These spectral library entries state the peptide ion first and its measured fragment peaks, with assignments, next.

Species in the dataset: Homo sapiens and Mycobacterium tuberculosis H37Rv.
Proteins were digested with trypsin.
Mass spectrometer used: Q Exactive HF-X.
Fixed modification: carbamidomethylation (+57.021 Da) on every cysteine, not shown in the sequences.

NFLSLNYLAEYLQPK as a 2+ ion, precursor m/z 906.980
101.07	15	Imm-Q
102.06	11	Imm-E
103.05	6	?
104.05	6	?
110.07	43	?
115.09	6	?
119.05	5	?
120.08	100	Imm-F
126.06	7	?
129.10	94	y1-H2O
130.07	8	?
130.09	7	y1-NH3
136.08	60	Imm-Y
138.05	6	?
143.12	10	?
147.11	14	y1
159.09	12	?
169.13	6	?
171.11	10	?
173.13	12	int(LS-CO)
175.12	8	?
183.15	11	?
185.09	7	?
185.13	6	int(LA)
185.16	8	?
191.12	9	?
197.13	6	?
199.18	5	?
200.10	5	?
201.12	14	int(LS)
204.09	5	?
211.14	7	?
212.10	6	?
213.09	8	?
213.16	5	?
215.14	5	?
216.10	6	?
217.10	6	?
217.13	6	?
219.11	7	?
226.12	7	int(QP)
226.15	19	y2-H2O
229.12	6	?
233.13	6	?
234.12	35	a2
242.15	7	int(LQ)
244.16	28	y2
245.13	5	?
249.16	6	?
262.12	21	b2
270.18	11	?
297.15	5	?
316.17	6	?
355.20	8	y3-NH3
375.20	20	b3
444.22	8	b4-H2O
462.23	6	b4
485.31	5	y4
648.37	5	y5
848.45	10	y7
871.43	5	?
961.53	8	y8
1238.63	6	y10
1438.75	5	y12
Est. probability: 0.99

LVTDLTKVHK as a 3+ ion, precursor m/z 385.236
102.09	8	?
110.07	21	Imm-H
120.08	5	?
128.11	12	?
129.07	5	?
129.10	66	y1-H2O
130.09	25	y1-NH3
138.05	9	?
147.11	33	y1
156.08	7	?
157.13	14	?
170.06	10	?
171.08	17	?
173.13	20	int(VT-CO)
175.12	6	?
183.11	6	int(VT-H2O)
185.16	100	a2
189.09	21	int(TD-CO)
201.12	23	int(VT)
213.16	18	b2
215.14	5	int(LT)
217.08	37	int(TD)
230.15	8	int(TK)
237.13	10	int(VH)
266.16	23	y2-H2O
284.17	25	y2
294.18	6	?
298.14	8	int(VTD-H2O)
316.15	9	int(VTD)
326.70	5	?
330.17	9	int(TDL)
354.23	9	y6-H2O²⁺
363.24	20	y6²⁺
365.23	10	y3-H2O
383.24	15	y3
411.74	9	y7-H2O²⁺
418.74	6	?
420.75	13	y7²⁺
431.21	6	int(TDLT)
457.24	7	?
462.27	27	y8-H2O²⁺
466.28	10	int(TKVH)
471.27	58	y8²⁺
493.33	6	y4-H2O
511.33	14	y4
511.80	12	y9-H2O²⁺
515.33	6	?
520.81	14	y9²⁺
557.33	7	?
579.36	8	?
585.33	6	?
594.37	14	y5-H2O
597.37	5	?
612.38	42	y5
640.37	6	?
658.38	12	?
694.39	7	?
707.46	7	y6-H2O
725.47	30	y6
795.44	9	?
813.45	10	?
822.49	8	y7-H2O
840.49	30	y7
941.54	11	y8
Est. probability: 0.99